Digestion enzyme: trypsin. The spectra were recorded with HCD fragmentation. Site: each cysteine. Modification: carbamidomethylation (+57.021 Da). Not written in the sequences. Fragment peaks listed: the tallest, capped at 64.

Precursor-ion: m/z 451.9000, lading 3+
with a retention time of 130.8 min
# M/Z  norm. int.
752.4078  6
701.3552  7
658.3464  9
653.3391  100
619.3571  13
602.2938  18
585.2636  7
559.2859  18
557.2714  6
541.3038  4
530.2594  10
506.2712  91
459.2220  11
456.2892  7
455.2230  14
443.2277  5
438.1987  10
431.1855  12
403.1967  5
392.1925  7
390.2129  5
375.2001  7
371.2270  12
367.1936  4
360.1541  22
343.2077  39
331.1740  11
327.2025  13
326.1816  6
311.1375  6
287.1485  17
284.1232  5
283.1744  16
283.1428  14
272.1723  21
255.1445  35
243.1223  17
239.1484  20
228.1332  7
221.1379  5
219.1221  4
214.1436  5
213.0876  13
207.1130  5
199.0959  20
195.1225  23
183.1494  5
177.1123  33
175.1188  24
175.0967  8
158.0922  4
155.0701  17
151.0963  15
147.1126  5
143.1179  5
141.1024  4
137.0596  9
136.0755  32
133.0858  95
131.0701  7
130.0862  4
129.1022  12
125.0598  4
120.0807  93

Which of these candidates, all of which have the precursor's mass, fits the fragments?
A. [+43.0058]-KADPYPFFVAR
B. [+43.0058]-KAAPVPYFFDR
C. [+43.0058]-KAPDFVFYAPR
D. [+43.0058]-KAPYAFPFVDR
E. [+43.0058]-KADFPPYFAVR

Choose C, [+43.0058]-KAPDFVFYAPR. Looking at matched b and y ions, we get 2 for A, 1 for B, 9 for C, 1 for D and 3 for E.

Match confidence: confident, 99%
Explained peaks:
imm. F: 120.0807
imm. Y: 136.0755
y1-NH3: 158.0922
y1: 175.1188
PD internal: 213.0876
y2-NH3: 255.1445
y2: 272.1723
FY-CO internal: 283.1428
APD internal: 284.1232
FY internal: 311.1375
y3-NH3: 326.1816
y3: 343.2077
PDF internal: 360.1541
b4-NH3: 438.1987
b4: 455.2230
PDFV internal: 459.2220
y4: 506.2712
FVFY internal: 557.2714
b5-NH3: 585.2636
b5: 602.2938
y5: 653.3391
b6: 701.3552
y6: 752.4078